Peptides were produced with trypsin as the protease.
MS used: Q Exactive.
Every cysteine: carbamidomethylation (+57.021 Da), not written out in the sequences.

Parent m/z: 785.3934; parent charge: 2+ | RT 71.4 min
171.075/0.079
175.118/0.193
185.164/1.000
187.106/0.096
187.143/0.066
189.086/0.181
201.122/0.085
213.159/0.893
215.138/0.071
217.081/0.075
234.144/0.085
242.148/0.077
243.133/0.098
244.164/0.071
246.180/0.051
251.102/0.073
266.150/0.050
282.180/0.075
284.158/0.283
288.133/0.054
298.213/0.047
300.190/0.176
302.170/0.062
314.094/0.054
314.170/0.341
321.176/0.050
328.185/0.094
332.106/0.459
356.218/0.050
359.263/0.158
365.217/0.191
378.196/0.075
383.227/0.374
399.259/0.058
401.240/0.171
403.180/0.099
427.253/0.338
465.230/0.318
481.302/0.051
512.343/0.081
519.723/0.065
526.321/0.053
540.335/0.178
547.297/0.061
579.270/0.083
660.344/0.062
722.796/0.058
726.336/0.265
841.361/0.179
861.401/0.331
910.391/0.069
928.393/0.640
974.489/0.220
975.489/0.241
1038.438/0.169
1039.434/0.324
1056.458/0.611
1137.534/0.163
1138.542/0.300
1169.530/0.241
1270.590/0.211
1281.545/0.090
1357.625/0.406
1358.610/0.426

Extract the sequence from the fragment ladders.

A neutral mass of 1568.772 Da follows from the precursor at m/z 785.3934 with charge 2+.

The y ions, taken from the C-terminus, build up from water plus a proton (19.018):
y2 234.144: +215.126 = a gap that could be K + S
y3 321.176: +87.032 = S
y4 378.196: +57.020 = G
y5 465.230: +87.034 = S
y6 579.270: +114.040 = N
y7 726.336: +147.066 = F
y8 841.361: +115.025 = D
y9 928.393: +87.032 = S
y10 1056.458: +128.065 = Q
y11 1169.530: +113.072 = L/I
y12 1270.590: +101.060 = T
y13 1357.625: +87.035 = S
From the end of the y ladder to the whole peptide (MH+): 212.15 = a gap that could be L/I + V

Take a proton (1.007) as the start and read the b series from the N-terminus:
b2 213.159: +212.152 = a gap that could be L/I + V
b3 300.190: +87.031 = S
b4 401.240: +101.050 = T

Combined: [212.152]STLQSDFNSGS[215.126]. These steps give only the mass of each gap. Mass does not tell L from I, so L stands for either.

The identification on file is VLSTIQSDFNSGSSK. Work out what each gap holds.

212.152 = VL (calculated 212.152)
215.126 = SK (calculated 215.127)
Its calculated mass is 1568.768 Da, and the precursor gives 1568.772.

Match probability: 99%
Peak annotations: int ST-H2O 171.075, a(2)+ 185.164, int TI-CO 187.143, int ST 189.086, int LS 201.122, b(2)+ 213.159, int TI 215.138, y(2)+ 234.144, int IQ 242.148, b(3)-H2O+ 282.180, int LST-H2O 284.158, b(3)+ 300.190, int LST 302.170, y(3)+ 321.176, y(4)+ 378.196, b(4)-H2O+ 383.227, b(4)+ 401.240, y(5)+ 465.230, y(10)-H2O++ 519.723, y(6)+ 579.270, y(7)+ 726.336, y(8)+ 841.361, y(9)-H2O+ 910.391, y(9)+ 928.393, b(9)-NH3+ 974.489, b(9)-NH3+ M+1 975.489, y(10)-H2O+ 1038.438, y(10)-NH3+ 1039.434, y(10)+ 1056.458, y(11)+ 1169.530, y(12)+ 1270.590, y(13)+ 1357.625